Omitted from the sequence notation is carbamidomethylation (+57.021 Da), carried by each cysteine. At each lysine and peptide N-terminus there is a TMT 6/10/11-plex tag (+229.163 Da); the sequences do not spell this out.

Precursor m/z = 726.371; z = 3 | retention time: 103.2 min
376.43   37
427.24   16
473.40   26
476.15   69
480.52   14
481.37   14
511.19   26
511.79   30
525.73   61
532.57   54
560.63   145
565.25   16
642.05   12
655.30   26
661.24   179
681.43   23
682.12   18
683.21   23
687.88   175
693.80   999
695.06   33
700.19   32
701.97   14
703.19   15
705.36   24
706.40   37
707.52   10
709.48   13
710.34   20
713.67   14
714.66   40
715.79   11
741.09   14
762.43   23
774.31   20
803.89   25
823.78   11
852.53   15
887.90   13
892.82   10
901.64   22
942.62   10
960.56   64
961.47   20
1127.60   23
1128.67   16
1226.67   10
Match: VIRS[+79.9663]ADVS[+79.9663]PTTEGVK
Match confidence: 99%
Could also be: none close
PTMs: phosphorylation on S4 and phosphorylation on S8
Calculated mass: 2176.0948 Da
Intensity explained: 66%
Cleavages seen: 7 of 14
Fragment assignments: {"y1": 376.43, "b7^2": 525.73, "y3": 532.57, "b8-H3PO4^2": 560.63, "y4": 661.24, "prec-H3PO4^3": 693.80, "b11-H3PO4^2": 710.34, "y5": 762.43, "b12-H3PO4^2": 774.31, "b14^2": 901.64, "y7": 960.56, "y7 M+1": 961.47, "y8": 1127.60, "y9": 1226.67}

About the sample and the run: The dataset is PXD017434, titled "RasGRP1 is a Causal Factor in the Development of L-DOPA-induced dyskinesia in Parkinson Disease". Sample origin: Mus musculus. Striatum lysed in RIPA, acetone precipitated, reduced/alkylated, trypsin digested, TMT labelled and pooled; phosphopeptides enriched with Fe-NTA; nanoLC on PepMap C18 (240 min gradient), Orbitrap Fusion SPS-MS3. Sample details: material: striatum; treatment: L-DOPA; extract: phosphopeptide enrichment (Fe-NTA). The digest was prepared with trypsin. Peptides were fragmented with CID and the spectra were recorded on Orbitrap Fusion. Fragment tolerance: 0.5 m/z.